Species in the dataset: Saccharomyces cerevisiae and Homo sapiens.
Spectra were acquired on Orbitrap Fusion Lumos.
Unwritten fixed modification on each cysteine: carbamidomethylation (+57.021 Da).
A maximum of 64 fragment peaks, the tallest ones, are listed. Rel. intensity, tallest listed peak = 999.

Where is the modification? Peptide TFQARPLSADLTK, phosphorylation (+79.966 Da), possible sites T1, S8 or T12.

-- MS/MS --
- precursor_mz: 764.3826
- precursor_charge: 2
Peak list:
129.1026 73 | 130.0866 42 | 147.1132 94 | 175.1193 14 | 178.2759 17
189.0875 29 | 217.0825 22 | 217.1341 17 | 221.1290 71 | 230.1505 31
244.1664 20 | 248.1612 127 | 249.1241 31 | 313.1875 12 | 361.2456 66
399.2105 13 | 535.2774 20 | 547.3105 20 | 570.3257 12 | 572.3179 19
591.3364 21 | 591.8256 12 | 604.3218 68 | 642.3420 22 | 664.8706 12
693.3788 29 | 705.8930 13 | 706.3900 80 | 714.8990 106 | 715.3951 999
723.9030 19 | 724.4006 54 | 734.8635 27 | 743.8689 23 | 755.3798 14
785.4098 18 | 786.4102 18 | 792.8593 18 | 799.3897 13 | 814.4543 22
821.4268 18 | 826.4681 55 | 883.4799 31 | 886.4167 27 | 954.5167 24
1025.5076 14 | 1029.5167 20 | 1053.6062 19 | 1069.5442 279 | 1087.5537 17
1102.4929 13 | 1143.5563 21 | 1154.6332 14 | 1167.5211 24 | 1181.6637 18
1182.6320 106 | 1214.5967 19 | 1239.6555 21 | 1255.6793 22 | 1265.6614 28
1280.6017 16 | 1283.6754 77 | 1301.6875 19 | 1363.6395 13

TFQARPLS[+79.9663]ADLTK, with S8 as the site. Evidence: y2 at 248.1612, y3 at 361.2456 and b10 at 1167.5211. Fits S8. Does not fit T12. Ion evidence (b2 at 249.1241, b5 at 604.3218 and b7 at 814.4543) fits S8, not T1.

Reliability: high
Fragment ions:
y1-H2O 129.1026
y1-NH3 130.0866
y1 147.1132
a2 221.1290
y2-H2O 230.1505
y2 248.1612
b2 249.1241
y3 361.2456
b10-H3PO4++ 535.2774
y5 547.3105
y11-H3PO4++ 591.3364
b5 604.3218
b12-H3PO4++ 642.3420
y12-H3PO4++ 664.8706
parent-H3PO4++ 715.3951
parent-H2O++ 755.3798
b7 814.4543
y8-H3PO4 826.4681
b8-H3PO4 883.4799
b9-H3PO4 954.5167
y10-H3PO4 1053.6062
b10-H3PO4 1069.5442
b10 1167.5211
y11-H3PO4 1181.6637
b11-H3PO4 1182.6320
b11 1280.6017
b12-H3PO4 1283.6754
b12-H2O 1363.6395